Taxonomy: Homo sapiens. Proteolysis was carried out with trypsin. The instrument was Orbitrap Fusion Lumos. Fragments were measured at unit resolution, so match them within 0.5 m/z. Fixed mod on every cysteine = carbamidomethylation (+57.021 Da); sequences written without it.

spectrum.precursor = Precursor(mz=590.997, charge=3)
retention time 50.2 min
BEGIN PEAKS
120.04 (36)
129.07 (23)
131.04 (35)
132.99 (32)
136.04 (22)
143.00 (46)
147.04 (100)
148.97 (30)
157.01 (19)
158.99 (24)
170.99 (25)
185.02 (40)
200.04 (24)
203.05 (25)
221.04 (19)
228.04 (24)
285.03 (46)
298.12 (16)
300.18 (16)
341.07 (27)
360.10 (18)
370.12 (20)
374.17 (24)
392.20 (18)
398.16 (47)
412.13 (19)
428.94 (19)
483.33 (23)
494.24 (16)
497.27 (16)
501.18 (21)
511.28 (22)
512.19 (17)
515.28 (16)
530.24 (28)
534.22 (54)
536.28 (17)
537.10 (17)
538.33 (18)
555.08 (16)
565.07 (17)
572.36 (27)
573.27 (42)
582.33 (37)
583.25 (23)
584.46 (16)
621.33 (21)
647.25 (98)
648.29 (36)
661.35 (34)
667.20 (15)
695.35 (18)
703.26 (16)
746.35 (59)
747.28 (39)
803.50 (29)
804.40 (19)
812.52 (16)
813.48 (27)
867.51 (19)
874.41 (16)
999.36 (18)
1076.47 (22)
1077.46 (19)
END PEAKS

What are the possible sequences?
- AVNLIAIDSQVLCGAVK (99%)

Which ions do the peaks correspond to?
- 129.07: y1-H2O
- 143.00: a2
- 147.04: y1
- 170.99: b2
- 285.03: b3
- 374.17: y4
- 398.16: b4
- 494.24: b5-NH3
- 511.28: b5
- 534.22: y5
- 582.33: b6
- 647.25: y6
- 648.29: y6 isotope
- 695.35: b7
- 746.35: y7
- 874.41: y8
- 1076.47: y10
- 1077.46: y10 isotope

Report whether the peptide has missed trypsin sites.
None present.

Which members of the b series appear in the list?
b2, b3, b4, b5, b6 and b7.

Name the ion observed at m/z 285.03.
mz=285.03; ion=b3; description=the first 3 residues (AVN), charge 1+